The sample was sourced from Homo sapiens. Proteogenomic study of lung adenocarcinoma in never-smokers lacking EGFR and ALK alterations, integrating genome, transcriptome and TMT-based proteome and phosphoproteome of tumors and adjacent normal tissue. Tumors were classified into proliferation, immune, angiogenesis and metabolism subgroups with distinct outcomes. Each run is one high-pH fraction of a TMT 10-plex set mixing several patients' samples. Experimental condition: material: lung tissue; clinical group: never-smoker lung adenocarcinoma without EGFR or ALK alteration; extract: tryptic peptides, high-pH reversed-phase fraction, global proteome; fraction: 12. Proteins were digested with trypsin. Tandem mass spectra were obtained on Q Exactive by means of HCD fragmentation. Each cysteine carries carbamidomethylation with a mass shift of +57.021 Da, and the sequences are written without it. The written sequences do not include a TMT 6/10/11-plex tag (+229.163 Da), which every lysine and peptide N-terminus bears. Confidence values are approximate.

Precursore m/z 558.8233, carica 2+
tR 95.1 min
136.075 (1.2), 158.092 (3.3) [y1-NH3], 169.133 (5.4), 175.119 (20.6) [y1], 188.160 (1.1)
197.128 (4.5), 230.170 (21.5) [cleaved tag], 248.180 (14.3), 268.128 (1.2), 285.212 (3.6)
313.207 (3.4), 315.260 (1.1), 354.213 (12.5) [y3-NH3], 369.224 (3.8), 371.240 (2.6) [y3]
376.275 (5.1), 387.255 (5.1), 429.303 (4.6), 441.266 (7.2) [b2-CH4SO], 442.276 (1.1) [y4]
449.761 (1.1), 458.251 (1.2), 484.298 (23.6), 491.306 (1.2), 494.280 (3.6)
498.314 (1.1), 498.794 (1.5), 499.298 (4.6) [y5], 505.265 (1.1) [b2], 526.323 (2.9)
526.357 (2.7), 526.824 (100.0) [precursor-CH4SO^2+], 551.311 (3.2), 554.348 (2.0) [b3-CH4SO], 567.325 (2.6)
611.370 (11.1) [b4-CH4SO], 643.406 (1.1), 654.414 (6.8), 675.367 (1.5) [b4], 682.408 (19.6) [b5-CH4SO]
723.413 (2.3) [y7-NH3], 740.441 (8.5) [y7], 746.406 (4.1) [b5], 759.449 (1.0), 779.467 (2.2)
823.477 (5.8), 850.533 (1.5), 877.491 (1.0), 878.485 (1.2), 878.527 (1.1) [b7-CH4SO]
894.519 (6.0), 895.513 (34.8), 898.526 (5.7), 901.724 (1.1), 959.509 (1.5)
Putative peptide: M(ox)QIGAPVR
Estimated probability: 99%
Mods: oxidation on M1
Mass error: -0.3 ppm
Intensity explained: 57%
Protein: Polypeptide N-acetylgalactosaminyltransferase 3 (GALNT3, Q14435)
Protein's organism: Homo sapiens
Order not fixed by the main ion series: P6-V7